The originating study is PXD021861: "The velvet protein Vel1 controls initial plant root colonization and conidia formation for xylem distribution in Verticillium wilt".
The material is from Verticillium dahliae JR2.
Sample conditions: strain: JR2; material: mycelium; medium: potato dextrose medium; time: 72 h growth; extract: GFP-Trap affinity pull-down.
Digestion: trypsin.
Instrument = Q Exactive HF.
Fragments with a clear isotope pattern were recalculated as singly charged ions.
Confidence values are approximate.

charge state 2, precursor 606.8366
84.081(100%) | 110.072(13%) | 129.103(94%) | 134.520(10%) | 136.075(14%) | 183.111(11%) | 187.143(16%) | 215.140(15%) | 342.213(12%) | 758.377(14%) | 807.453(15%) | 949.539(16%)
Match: KAAAITSYM(ox)IK (60%)
Measured neutral mass: 1211.659 Da
Annotation: imm(K-NH3) = 84.081, y1-H2O+ = 129.103, y9-CH4SO+ = 949.539, imm(Y) = 136.075, y6+ = 758.377, b4+ = 342.213, b2-NH3+ = 183.111